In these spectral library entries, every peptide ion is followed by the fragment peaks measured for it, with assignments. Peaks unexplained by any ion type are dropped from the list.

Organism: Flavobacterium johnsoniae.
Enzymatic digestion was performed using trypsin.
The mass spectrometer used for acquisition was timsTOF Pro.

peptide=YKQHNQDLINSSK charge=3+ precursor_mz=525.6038
266.126;3 int. QH
275.139;2 b2-NH3
321.178;6 y3
391.684;2 b6-NH3(2+)
435.221;18 y4
471.219;5 int. NQDL
495.193;2 int. HNQD
548.303;21 y5
557.288;6 b4
619.304;4 b10-NH3(2+)
633.306;8 y11-H2O(2+)
654.310;6 b5-NH3
661.385;11 y6
671.344;6 b11(2+)
697.359;2 y12-H2O(2+)
706.371;13 y12(2+)
776.417;16 y7
799.371;7 b6
914.421;36 b7
999.502;6 a8
1000.490;2 y9-H2O
1010.470;11 b8-NH3
1018.518;6 y9
1027.486;17 b8
1123.564;3 b9-NH3
1140.573;6 b9
1155.580;9 y10
1254.622;5 b10
1266.607;19 y11-NH3
1283.621;14 y11
1394.706;10 y12-NH3
1574.798;100 precursor
Probability: 0.99